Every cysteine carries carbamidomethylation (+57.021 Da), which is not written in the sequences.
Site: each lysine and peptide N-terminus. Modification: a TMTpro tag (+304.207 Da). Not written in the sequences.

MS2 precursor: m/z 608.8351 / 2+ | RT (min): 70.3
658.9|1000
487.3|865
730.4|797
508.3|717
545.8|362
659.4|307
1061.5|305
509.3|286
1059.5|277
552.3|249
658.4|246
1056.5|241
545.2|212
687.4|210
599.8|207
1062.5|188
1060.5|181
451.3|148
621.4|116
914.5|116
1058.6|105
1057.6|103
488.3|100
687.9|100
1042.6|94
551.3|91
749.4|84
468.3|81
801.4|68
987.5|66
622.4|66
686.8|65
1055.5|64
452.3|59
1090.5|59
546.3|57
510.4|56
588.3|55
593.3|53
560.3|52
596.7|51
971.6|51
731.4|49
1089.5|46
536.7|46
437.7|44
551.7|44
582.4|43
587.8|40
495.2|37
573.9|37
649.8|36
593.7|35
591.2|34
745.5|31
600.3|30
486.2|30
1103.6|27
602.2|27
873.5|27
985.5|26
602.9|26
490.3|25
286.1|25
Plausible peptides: {"YFDALGAR": 0.99}
Chemical formula: C50[13C]7H86N12[15N]2O15 | Theoretical neutral mass: 1215.6573 Da | Backbone bonds with an ion: 7 of 7 | Protein match: Uncharacterized protein (KY5_5567, A0A291QGL7) | Position in protein: 93-100 | Species: Streptomyces formicae | Observed mass: 1215.656 Da
Assigned peaks:
mz,ion
487.3,y5
730.4,b3
599.8,precursor-H2O 2+
914.5,b5
488.3,y5 iso1
1042.6,b7
749.4,y7
468.3,b1
801.4,b4
971.6,b6
602.2,y6
286.1,y3-NH3

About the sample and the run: Taxon: Streptomyces formicae. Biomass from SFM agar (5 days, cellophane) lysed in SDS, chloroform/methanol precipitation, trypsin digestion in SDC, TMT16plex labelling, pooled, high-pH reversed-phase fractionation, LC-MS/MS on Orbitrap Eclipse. Recorded for this sample: material: whole-cell biomass; medium: SFM agar; time: 5 days growth. Digestion was done with trypsin. The instrument in this experiment was Orbitrap Eclipse; ions were fragmented by CID. The fragment scans are low resolution (about ±0.5 m/z).